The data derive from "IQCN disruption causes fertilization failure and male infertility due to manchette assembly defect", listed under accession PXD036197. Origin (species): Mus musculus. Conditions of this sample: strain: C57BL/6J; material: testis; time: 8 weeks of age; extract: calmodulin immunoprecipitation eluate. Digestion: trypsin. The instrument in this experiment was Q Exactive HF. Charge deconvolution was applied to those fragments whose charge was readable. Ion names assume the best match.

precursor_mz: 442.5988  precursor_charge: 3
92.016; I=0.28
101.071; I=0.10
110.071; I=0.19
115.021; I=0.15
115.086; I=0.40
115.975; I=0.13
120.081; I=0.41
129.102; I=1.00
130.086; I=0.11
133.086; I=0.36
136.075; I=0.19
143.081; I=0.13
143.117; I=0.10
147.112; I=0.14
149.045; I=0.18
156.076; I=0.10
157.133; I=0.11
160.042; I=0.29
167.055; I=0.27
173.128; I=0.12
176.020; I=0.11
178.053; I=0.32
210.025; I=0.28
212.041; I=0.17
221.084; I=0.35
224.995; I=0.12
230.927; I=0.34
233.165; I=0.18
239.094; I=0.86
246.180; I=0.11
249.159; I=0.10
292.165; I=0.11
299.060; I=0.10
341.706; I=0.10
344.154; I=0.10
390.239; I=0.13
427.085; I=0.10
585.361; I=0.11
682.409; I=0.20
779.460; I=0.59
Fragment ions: 147.112: y1 +K, 246.180: y2 +V, 585.361: y5 +PLE, 682.409: y6 +P, 341.706: y6++, 779.460: y7 +P, 390.239: y7++, 143.081: b2 +AA, 129.102: y1-H2O, 130.086: y1-NH3, 115.086: a2, 292.165: internal PPP, 136.075: immonium Y
Best candidate: AAIYKPPPLEVK, probability 99%
PTMs: none
Chemical formula: C64H104N14O16
Calculated mass: 1324.7755 Da
Intensity explained: 36%
Species: Mus musculus
Peptide ends: one end was not made by the enzyme